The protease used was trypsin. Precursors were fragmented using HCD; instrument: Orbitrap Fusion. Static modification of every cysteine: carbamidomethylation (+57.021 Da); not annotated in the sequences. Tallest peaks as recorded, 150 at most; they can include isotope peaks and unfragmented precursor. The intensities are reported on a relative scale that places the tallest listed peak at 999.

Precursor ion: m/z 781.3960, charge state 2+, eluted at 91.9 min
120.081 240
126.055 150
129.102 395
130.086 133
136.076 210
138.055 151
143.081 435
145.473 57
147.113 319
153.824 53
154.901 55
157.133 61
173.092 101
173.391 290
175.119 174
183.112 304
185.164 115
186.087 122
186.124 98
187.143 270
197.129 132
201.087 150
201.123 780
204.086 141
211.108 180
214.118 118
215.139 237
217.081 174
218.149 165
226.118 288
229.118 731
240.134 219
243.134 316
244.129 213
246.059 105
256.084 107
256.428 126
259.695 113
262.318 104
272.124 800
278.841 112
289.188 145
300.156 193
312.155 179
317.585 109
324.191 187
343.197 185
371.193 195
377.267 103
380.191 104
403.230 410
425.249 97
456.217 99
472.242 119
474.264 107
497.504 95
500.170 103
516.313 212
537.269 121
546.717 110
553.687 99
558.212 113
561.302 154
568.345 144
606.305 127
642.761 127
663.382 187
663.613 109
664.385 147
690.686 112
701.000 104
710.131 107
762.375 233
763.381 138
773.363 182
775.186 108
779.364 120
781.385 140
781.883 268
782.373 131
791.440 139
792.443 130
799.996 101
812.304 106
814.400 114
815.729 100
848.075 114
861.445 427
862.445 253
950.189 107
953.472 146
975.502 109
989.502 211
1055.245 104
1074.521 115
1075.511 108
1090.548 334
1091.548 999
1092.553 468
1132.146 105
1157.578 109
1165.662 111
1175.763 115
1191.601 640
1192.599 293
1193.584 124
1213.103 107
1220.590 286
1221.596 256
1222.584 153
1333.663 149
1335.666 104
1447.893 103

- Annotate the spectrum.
  147.113	y1
218.149	y2
289.188	y3
403.230	y4
516.313	y5
663.382	y6
791.440	y7
1091.548	y10
1220.590	y11
1333.663	y12
229.118	b2
129.102	y1-H2O
130.086	y1-NH3
1074.521	y10-NH3
537.269	y10-H2O²⁺
211.108	b2-H2O
324.191	b3-H2O
201.123	a2
300.156	int(LEG)
120.081	imm F
664.385	y6+i
792.443	y7+i
1092.553	y10+i
1221.596	y11+i

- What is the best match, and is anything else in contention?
  - EVLEGNEQFINAAK [99%]